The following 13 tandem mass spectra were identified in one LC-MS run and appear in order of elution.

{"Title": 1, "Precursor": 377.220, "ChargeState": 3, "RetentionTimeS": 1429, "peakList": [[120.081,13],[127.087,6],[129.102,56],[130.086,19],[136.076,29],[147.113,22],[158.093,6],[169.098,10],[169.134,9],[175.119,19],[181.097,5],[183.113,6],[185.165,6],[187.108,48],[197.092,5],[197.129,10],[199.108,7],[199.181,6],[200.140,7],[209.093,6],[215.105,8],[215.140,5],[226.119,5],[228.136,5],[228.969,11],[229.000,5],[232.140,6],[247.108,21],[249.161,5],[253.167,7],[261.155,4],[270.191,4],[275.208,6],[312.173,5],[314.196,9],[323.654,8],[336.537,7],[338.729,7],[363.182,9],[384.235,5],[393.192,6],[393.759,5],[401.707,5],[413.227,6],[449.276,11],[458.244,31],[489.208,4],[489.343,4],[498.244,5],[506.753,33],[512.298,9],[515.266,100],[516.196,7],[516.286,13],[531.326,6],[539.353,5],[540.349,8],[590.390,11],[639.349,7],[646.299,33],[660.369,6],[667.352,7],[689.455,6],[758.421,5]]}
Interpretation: DVEPVTTIKK - very high
Formula: C50H88N12O17
Bonds covered: 7 of 9
Observed mass: 1128.638 Da
Annotation: 129.10 -> y1-H2O, 187.11 -> a2, 147.11 -> y1, 130.09 -> y1-NH3, 449.28 -> y8-H2O 2+, 590.39 -> y5, 215.11 -> b2, 275.21 -> y2, 689.46 -> y6, 197.09 -> b2-H2O, 393.76 -> y7 2+, 489.34 -> y4

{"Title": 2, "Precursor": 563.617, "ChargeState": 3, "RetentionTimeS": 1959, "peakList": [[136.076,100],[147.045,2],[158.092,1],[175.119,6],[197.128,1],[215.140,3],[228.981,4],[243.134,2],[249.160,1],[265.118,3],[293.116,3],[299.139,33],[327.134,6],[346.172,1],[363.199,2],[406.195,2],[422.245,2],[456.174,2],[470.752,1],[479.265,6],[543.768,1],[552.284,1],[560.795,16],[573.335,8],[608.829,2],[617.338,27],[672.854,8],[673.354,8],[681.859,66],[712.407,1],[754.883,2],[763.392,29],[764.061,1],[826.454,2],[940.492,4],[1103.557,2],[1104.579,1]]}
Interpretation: YYELYNNRPISTR - very high
Formula: C76H113N21O23
Bonds covered: 9 of 12
Observed mass: 1687.829 Da
Annotation: 136.08 -> imm(Y), 681.86 -> y11 2+, 299.14 -> a2, 763.39 -> y12 2+, 617.34 -> y10 2+, 560.80 -> y9 2+, 573.34 -> y5, 673.35 -> y11-H2O 2+ isotope, 672.85 -> y11-H2O 2+, 327.13 -> b2, 479.27 -> y8 2+, 175.12 -> y1, 940.49 -> y8-NH3, 215.14 -> int(EL-CO), 293.12 -> int(YE), 265.12 -> int(YE-CO), 422.25 -> y7 2+, 1103.56 -> y9-NH3, 754.88 -> y12-NH3 2+, 363.20 -> y3, 608.83 -> y10-NH3 2+, 243.13 -> int(EL), 826.45 -> y7-NH3, 456.17 -> b3, 406.20 -> int(YEL), 552.28 -> y9-NH3 2+, 470.75 -> y8-NH3 2+, 346.17 -> y3-NH3, 158.09 -> y1-NH3, 712.41 -> y6-NH3

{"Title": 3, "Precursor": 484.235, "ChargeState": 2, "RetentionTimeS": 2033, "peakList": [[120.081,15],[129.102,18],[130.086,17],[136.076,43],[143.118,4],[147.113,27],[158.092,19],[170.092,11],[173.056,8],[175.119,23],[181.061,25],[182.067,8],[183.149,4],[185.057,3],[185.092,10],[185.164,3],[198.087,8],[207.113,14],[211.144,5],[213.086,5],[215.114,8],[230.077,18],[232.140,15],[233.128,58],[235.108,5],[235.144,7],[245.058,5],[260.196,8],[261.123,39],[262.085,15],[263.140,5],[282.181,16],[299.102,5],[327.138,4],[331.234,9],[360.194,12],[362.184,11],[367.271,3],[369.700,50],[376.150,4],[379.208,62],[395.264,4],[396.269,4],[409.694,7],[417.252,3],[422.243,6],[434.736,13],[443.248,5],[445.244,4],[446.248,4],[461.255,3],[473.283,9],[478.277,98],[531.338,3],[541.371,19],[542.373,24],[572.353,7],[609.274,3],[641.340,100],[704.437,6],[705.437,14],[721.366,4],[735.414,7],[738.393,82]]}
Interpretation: GGDPYVFGR - very high
Formula: C44H62N12O13
Bonds covered: 6 of 8
Observed mass: 966.455 Da
Annotation: 641.34 -> y5, 478.28 -> y4, 738.39 -> y6, 379.21 -> y3, 233.13 -> int(PY-CO), 369.70 -> y6 2+, 136.08 -> imm(Y), 261.12 -> int(PY), 175.12 -> y1, 158.09 -> y1-NH3, 230.08 -> b3, 232.14 -> y2, 120.08 -> imm(F), 360.19 -> int(PYV), 362.18 -> y3-NH3, 185.09 -> int(DP-CO), 173.06 -> int(GD), 215.11 -> y2-NH3, 235.14 -> int(YV-CO), 213.09 -> int(DP), 263.14 -> int(YV), 376.15 -> int(DPY), 721.37 -> y6-NH3, 461.26 -> y4-NH3

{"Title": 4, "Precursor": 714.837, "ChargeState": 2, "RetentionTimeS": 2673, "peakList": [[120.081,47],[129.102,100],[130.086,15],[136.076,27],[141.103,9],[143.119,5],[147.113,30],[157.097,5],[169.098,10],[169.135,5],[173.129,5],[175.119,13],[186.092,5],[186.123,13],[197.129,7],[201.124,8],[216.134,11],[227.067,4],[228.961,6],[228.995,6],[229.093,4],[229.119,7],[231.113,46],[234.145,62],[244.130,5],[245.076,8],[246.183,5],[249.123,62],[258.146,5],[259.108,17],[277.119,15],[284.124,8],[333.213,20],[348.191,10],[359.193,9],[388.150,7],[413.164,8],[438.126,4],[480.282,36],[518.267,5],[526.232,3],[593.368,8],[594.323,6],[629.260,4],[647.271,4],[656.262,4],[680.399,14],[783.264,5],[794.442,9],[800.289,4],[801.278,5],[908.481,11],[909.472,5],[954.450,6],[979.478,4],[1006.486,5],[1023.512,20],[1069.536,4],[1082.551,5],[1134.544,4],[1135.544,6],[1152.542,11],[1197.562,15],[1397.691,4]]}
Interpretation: EFEDNNSIFVSK - very high
Formula: C63H93N15O23
Bonds covered: 10 of 11
Observed mass: 1427.659 Da
Annotation: 129.10 -> y1-H2O, 249.12 -> a2, 234.15 -> y2, 120.08 -> imm(F), 480.28 -> y4, 147.11 -> y1, 333.21 -> y3, 1023.51 -> y9, 259.11 -> b2-H2O, 277.12 -> b2, 130.09 -> y1-NH3, 680.40 -> y6, 216.13 -> y2-H2O, 908.48 -> y8, 348.19 -> int(SIF), 794.44 -> y7, 245.08 -> int(ED), 593.37 -> y5, 201.12 -> int(SI), 388.15 -> b3-H2O, 1006.49 -> y9-NH3, 173.13 -> int(SI-CO), 227.07 -> int(ED-H2O), 1134.54 -> y10-H2O, 229.09 -> int(NN)

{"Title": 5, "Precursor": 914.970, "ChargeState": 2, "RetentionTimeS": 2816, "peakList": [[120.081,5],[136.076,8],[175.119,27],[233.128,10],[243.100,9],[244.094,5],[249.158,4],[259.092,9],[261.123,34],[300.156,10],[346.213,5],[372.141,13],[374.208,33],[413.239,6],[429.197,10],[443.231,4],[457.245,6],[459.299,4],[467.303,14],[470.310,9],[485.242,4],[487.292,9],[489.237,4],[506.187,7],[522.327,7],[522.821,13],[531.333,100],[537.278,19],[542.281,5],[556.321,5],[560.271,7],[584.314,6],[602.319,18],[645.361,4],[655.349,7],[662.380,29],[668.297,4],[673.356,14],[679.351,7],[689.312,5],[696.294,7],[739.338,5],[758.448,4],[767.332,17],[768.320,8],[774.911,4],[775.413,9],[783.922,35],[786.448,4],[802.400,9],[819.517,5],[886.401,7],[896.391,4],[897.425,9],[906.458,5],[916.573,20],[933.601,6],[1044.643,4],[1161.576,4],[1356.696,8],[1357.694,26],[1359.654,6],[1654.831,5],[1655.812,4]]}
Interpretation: FDQDFDQPPLRPVVR - high
Formula: C83H125N23O24
Bonds covered: 6 of 14
Observed mass: 1827.925 Da
Annotation: 531.33 -> y9 2+, 783.92 -> y13 2+, 662.38 -> y11 2+, 175.12 -> y1, 916.57 -> y8-NH3, 467.30 -> y8 2+, 522.82 -> y9-NH3 2+, 470.31 -> y4, 775.41 -> y13-NH3 2+, 506.19 -> b4, 933.60 -> y8, 1654.83 -> b14, 906.46 -> prec-NH3 2+, 819.52 -> y7-NH3, 244.09 -> int(DQ), 120.08 -> imm(F), 774.91 -> y13-H2O 2+

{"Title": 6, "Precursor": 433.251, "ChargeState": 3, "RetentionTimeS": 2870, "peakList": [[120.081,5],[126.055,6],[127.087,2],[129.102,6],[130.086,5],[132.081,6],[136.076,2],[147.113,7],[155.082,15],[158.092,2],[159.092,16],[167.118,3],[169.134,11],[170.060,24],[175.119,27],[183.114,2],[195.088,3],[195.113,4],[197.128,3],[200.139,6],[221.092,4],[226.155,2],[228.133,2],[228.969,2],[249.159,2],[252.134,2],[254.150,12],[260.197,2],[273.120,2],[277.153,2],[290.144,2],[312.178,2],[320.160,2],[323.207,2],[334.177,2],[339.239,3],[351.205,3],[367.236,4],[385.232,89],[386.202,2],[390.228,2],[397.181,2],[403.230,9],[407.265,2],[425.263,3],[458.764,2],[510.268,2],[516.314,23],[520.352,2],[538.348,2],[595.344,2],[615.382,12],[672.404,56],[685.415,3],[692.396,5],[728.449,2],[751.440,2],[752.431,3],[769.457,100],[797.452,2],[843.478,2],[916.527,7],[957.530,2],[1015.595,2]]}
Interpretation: NLINGTFLIHR - high
Formula: C59H96N18O15
Bonds covered: 8 of 10
Observed mass: 1296.731 Da
Annotation: 175.12 -> y1, 200.14 -> a2, 120.08 -> imm(F), 425.26 -> y3, 685.42 -> y5, 312.18 -> y2, 323.21 -> b3-H2O, 538.35 -> y4, 228.13 -> b2, 843.48 -> y7, 957.53 -> y8, 158.09 -> y1-NH3

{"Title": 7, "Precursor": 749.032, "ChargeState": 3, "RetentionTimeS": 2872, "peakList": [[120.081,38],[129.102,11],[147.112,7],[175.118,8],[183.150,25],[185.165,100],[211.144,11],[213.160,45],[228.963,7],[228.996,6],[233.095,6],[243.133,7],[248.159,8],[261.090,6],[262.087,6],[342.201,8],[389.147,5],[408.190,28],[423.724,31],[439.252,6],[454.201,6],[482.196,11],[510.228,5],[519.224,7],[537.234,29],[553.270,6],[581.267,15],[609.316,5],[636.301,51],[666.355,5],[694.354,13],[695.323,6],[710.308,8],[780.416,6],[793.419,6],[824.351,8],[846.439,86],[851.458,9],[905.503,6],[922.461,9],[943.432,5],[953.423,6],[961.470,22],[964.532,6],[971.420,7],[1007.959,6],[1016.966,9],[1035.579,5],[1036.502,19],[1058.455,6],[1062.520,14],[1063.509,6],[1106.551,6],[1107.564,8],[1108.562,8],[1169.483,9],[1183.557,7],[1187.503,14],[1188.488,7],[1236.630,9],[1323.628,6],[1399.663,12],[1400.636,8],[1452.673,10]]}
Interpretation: VLEASGHVENFTDPIVEC[Carbamidomethyl]TK - very high
Formula: C97H153N25O34S
Bonds covered: 14 of 19
Observed mass: 2244.074 Da
Annotation: 185.17 -> a2, 846.44 -> y7, 636.30 -> y5, 213.16 -> b2, 120.08 -> imm(F), 423.72 -> y7 2+, 537.23 -> y4, 408.19 -> y3, 183.15 -> int(PI-CO), 961.47 -> y8, 1036.50 -> b10, 1062.52 -> y9, 694.35 -> b7, 1399.66 -> b13, 211.14 -> int(PI), 129.10 -> y1-H2O, 1452.67 -> y12, 1016.97 -> y18 2+, 922.46 -> b9, 342.20 -> b3, 248.16 -> y2, 243.13 -> int(LE), 147.11 -> y1, 519.22 -> y4-H2O, 1183.56 -> b11, 1007.96 -> y18-H2O 2+, 1323.63 -> y11, 439.25 -> int(PIVE), 262.09 -> int(C[Carbamidomethyl]T), 793.42 -> b8, 943.43 -> y17-H2O 2+, 666.36 -> a7, 389.15 -> int(VEC[Carbamidomethyl])

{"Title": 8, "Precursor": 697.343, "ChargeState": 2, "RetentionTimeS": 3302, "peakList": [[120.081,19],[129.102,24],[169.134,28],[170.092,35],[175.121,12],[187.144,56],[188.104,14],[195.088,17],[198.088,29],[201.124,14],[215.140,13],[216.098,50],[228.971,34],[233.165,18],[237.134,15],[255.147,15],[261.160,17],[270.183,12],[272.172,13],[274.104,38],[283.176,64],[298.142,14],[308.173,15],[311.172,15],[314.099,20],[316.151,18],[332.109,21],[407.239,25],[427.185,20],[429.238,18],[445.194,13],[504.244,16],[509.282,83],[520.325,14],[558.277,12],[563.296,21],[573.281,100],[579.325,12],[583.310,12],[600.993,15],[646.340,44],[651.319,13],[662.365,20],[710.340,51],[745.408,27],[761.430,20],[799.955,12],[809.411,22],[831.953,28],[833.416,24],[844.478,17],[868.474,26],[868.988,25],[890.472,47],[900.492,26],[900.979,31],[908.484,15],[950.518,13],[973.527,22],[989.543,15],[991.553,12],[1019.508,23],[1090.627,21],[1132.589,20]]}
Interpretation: TGDMVEVVSGPFR - high
Formula: C60H96N16O20S
Bonds covered: 7 of 12
Observed mass: 1392.671 Da
Annotation: 890.47 -> y8, 274.10 -> b3, 563.30 -> y5, 761.43 -> y7, 662.37 -> y6, 120.08 -> imm(F), 989.54 -> y9, 175.12 -> y1
Likely also present: GGTIEDSILVHGLVLDKEVVHPGM[Oxidation]PR (4+, m/z 696.87): 216.10 -> b3, 272.17 -> y2, 573.28 -> y5, 710.34 -> y6, 809.41 -> y7, 908.48 -> y8

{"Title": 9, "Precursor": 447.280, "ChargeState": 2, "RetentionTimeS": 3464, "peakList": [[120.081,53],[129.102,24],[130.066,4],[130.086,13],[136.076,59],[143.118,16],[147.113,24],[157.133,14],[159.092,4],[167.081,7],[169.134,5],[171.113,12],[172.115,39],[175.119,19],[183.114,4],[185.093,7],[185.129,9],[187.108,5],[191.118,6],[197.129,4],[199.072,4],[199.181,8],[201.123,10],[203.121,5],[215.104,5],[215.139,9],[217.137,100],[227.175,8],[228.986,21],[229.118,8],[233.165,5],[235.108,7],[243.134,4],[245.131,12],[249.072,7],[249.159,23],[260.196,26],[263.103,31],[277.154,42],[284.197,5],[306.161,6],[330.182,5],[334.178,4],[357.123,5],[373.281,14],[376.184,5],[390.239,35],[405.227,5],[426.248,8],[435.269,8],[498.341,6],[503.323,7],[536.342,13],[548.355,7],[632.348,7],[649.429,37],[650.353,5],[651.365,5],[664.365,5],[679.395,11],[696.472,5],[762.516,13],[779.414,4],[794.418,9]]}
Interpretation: MILYILK - very high
Formula: C44H76N8O9S
Bonds covered: 6 of 6
Observed mass: 892.545 Da
Annotation: 217.14 -> a2, 136.08 -> imm(Y), 649.43 -> y5, 390.24 -> int(ILY), 260.20 -> y2, 129.10 -> y1-H2O, 147.11 -> y1, 373.28 -> y3, 536.34 -> y4, 762.52 -> y6, 130.09 -> y1-NH3, 245.13 -> b2, 503.32 -> int(ILYI)

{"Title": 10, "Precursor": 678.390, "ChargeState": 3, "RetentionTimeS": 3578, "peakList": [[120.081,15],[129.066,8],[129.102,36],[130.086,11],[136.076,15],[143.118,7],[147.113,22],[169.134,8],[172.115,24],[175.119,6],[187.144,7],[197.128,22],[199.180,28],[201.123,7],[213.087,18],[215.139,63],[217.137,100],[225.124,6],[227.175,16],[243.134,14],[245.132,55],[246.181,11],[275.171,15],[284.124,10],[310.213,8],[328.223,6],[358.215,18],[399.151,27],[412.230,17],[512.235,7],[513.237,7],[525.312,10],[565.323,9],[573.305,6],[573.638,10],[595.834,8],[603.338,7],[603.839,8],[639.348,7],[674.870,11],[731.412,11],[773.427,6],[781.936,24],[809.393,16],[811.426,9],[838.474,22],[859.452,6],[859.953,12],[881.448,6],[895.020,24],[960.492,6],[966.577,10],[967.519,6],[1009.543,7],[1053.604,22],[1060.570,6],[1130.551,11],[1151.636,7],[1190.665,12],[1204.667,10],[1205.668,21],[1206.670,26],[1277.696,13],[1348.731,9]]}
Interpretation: MLLLTLASHSSLQILHGAK - very high
Formula: C91H157N25O25S
Bonds covered: 13 of 18
Observed mass: 2032.148 Da
Annotation: 217.14 -> a2, 215.14 -> int(LT), 245.13 -> b2, 129.10 -> y1-H2O, 199.18 -> int(LL-CO), 781.94 -> y15 2+, 895.02 -> y17 2+, 197.13 -> int(LT-H2O), 838.47 -> y16 2+, 1053.60 -> y10, 147.11 -> y1, 358.22 -> b3, 412.23 -> y4, 227.18 -> int(LL), 275.17 -> y3, 1277.70 -> y12, 1190.67 -> y11, 731.41 -> y14 2+, 130.09 -> y1-NH3, 674.87 -> y13 2+, 525.31 -> y5, 966.58 -> y9, 1348.73 -> y13, 595.83 -> y11 2+, 129.07 -> int(GA), 310.21 -> int(LLT-H2O), 639.35 -> y12 2+, 187.14 -> int(LT-CO), 201.12 -> y2-NH3, 328.22 -> int(LLT), 773.43 -> y15-NH3 2+

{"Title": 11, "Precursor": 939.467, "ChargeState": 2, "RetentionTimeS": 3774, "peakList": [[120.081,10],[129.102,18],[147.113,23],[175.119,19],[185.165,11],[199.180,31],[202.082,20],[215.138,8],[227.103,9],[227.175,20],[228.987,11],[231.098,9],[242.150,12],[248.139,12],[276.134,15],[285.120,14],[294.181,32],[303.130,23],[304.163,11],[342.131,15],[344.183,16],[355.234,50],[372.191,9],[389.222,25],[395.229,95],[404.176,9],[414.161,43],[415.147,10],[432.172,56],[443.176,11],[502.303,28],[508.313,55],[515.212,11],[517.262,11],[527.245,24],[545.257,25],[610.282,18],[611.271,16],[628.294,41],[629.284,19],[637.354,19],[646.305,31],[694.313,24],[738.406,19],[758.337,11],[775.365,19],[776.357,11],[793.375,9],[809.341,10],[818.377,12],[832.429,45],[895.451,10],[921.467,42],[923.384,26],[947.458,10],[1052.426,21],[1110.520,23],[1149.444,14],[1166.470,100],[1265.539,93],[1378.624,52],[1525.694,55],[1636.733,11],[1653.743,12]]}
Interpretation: LVPEDTIYDPEVFQGR - high
Formula: C85H128N20O28
Bonds covered: 4 of 15
Observed mass: 1876.919 Da
Annotation: 832.43 -> y7, 1110.52 -> y9, 175.12 -> y1, 185.17 -> a2, 776.36 -> y13-NH3 2+, 947.46 -> y8, 120.08 -> imm(F)
Likely also present: IIQFLVNENDFNEER (2+, m/z 940.46): 227.18 -> b2, 304.16 -> y2, 355.23 -> b3, 502.30 -> b4, 694.31 -> y5, 809.34 -> y6, 923.38 -> y7, 1052.43 -> y8, 1166.47 -> y9, 1265.54 -> y10, 1378.62 -> y11, 1525.69 -> y12, 1653.74 -> y13

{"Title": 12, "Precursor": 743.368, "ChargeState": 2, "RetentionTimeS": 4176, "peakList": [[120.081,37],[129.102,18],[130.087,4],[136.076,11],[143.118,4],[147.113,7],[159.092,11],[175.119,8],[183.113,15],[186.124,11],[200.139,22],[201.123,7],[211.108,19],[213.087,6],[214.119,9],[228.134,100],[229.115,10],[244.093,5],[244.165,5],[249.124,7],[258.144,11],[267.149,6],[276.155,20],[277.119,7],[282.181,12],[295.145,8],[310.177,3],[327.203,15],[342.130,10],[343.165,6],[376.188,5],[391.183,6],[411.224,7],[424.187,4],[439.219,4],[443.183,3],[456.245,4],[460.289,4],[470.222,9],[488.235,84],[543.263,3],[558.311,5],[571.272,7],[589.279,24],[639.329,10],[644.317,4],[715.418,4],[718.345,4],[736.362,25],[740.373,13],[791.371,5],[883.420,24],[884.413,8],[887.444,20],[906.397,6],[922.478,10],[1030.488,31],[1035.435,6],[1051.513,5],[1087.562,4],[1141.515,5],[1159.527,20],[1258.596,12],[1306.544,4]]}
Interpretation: LNVEFFFTPDEK - very high
Formula: C71H100N14O21
Bonds covered: 9 of 11
Observed mass: 1484.721 Da
Annotation: 228.13 -> b2, 488.24 -> y4, 120.08 -> imm(F), 1030.49 -> y8, 589.28 -> y5, 883.42 -> y7, 200.14 -> a2, 276.16 -> y2, 1159.53 -> y9, 211.11 -> b2-NH3, 129.10 -> y1-H2O, 327.20 -> b3, 1258.60 -> y10, 258.14 -> y2-H2O, 186.12 -> int(NV-CO), 342.13 -> int(PDE), 214.12 -> int(NV), 470.22 -> y4-H2O, 295.15 -> int(FF), 249.12 -> int(FT), 147.11 -> y1, 571.27 -> y5-H2O, 277.12 -> int(EF), 267.15 -> int(FF-CO), 213.09 -> int(PD), 391.18 -> y3, 1141.52 -> y9-H2O, 376.19 -> int(VEF), 456.25 -> b4, 424.19 -> int(EFF), 718.35 -> y6-H2O, 130.09 -> y1-NH3, 439.22 -> b4-NH3, 310.18 -> b3-NH3, 543.26 -> int(FFFT)
Likely also present: TAREEGFDEAAEWFETLAR (3+, m/z 743.35): 175.12 -> y1, 460.29 -> y4, 791.37 -> b7, 906.40 -> b8, 922.48 -> y7, 1035.44 -> b9

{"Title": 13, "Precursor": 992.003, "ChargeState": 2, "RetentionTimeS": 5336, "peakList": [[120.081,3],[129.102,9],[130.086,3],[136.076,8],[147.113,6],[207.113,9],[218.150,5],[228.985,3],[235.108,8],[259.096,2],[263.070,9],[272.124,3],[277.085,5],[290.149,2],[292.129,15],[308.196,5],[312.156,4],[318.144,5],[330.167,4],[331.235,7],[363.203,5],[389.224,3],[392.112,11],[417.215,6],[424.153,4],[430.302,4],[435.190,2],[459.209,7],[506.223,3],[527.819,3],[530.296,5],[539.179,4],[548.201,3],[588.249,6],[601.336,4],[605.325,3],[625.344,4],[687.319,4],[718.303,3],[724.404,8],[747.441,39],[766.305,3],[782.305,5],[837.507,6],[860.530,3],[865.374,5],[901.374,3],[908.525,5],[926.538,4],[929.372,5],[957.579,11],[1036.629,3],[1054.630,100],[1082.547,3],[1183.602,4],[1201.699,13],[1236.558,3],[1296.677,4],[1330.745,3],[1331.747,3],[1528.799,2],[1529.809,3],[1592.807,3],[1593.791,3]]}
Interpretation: [Acetyl]-TSVEEVLTSNLYTQQTK - high
Formula: C85H139N21O33
Bonds covered: 8 of 16
Observed mass: 1981.991 Da
Annotation: 129.10 -> y1-H2O, 136.08 -> imm(Y), 459.21 -> b4, 588.25 -> b5, 147.11 -> y1, 330.17 -> b3, 1183.60 -> y10, 312.16 -> b3-H2O, 687.32 -> b6, 1296.68 -> y11, 1082.55 -> y9, 605.33 -> y5, 130.09 -> y1-NH3

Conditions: Recorded for this sample: organism: Metallosphaera javensis; material: whole cells; treatment: none (host monoculture). Protease for the digest: trypsin. Measured on Orbitrap Exploris 480 (HCD).